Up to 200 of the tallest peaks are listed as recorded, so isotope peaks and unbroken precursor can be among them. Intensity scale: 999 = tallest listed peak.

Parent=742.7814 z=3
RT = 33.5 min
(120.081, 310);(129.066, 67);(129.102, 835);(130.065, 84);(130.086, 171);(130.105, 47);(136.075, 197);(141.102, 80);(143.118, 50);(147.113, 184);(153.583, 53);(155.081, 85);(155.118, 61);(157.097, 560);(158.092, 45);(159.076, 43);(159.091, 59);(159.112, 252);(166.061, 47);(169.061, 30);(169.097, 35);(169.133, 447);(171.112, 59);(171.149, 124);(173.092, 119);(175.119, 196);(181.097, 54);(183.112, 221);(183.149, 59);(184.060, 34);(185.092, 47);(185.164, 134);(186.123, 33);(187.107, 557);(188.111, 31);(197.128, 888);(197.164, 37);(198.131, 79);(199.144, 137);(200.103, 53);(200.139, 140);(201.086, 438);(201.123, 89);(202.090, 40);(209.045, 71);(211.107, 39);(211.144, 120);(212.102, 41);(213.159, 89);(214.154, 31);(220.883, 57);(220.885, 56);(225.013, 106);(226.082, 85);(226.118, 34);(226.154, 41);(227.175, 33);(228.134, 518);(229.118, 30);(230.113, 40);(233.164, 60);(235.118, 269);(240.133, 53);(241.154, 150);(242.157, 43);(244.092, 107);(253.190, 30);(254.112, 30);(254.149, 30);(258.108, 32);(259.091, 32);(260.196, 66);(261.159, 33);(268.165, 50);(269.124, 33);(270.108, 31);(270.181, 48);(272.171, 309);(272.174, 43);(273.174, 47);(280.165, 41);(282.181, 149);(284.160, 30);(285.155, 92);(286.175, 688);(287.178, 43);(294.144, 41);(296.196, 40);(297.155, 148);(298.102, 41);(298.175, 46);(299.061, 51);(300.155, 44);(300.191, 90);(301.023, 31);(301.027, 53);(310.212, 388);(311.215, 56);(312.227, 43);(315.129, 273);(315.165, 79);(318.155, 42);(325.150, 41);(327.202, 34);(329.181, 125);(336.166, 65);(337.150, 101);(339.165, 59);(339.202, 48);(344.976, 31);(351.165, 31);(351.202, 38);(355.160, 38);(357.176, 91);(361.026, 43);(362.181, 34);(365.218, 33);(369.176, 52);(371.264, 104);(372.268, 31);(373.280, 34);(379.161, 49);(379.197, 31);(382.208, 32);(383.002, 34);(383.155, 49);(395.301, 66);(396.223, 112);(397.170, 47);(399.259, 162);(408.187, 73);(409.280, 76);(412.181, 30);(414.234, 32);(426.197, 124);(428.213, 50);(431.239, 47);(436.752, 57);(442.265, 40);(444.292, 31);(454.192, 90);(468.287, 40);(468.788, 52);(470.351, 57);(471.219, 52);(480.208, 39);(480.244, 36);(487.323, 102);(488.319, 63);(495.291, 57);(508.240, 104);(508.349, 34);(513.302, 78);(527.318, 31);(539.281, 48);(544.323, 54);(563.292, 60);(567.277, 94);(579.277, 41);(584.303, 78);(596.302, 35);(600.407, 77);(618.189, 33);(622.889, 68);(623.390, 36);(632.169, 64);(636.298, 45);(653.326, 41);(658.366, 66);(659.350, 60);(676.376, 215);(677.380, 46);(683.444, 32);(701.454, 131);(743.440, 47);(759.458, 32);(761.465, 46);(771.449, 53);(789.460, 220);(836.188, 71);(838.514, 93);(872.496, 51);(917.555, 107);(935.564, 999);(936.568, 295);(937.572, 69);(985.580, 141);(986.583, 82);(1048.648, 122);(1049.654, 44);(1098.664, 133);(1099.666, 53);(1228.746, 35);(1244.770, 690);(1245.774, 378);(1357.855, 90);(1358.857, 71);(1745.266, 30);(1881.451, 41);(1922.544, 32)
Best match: GVAENLSVVLPVIPHTINLIK (very likely, 90%)
Formula: C103H176N26O28
Precursor error: +3.4 ppm
Bond coverage: 16 of 20
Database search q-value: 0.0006
Source protein: Molybdenum cofactor biosynthesis protein B (moaB, Q1Q2J0)
Organism: Kuenenia stuttgartiensis
Measured neutral mass: 2225.322 Da
Order taken from the database: G1-V2, S7-V9, P11-V12
Fragment ions: 129.102 is a2 | 130.086 is y1-17 | 130.105 is a2 13C | 147.113 is y1 | 157.097 is b2 | 200.139 is a3 | 228.134 is b3 | 260.196 is y2 | 268.165 is internal SVV-18 | 282.181 is internal LSV-18 | 286.175 is internal SVV | 287.178 is internal SVV 13C | 297.155 is internal NLS-18 | 300.155 is internal VAE | 300.191 is internal LSV | 310.212 is internal VLP | 311.215 is internal VLP 13C | 312.227 is internal VVL | 315.129 is internal AEN | 315.165 is internal NLS | 318.155 is internal PHT-18 | 329.181 is a4 | 336.166 is internal PHT | 339.165 is b4-18 | 357.176 is b4 | 373.280 is y3 | 399.259 is internal LSVV | 409.280 is internal VVLP | 414.234 is internal NLSV | 428.213 is internal AENL | 442.265 is internal TINL | 454.192 is b5-17 | 468.287 is y8^2+ | 471.219 is b5 | 487.323 is y4 | 544.323 is internal PVIPH | 563.292 is internal PHTIN | 567.277 is b6-17 | 584.303 is b6 | 600.407 is y5 | 622.889 is y11^2+ | 623.390 is y11^2+ 13C | 653.326 is b7-18 | 676.376 is internal PHTINL | 677.380 is internal PHTINL 13C | 683.444 is y6-18 | 701.454 is y6 | 838.514 is y7 | 917.555 is y8-18 | 935.564 is y8 | 936.568 is y8 13C | 937.572 is y8 13C2 | 1048.648 is y9 | 1049.654 is y9 13C | 1244.770 is y11 | 1245.774 is y11 13C | 1357.855 is y12 | 1358.857 is y12 13C

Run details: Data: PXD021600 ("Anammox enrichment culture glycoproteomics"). The study's record names Candidatus Kuenenia stuttgartensis and Candidatus Brocadia sapporoensis. The sample: material: enrichment culture biomass. Digestion protease: trypsin. Measured on Q Exactive (HCD).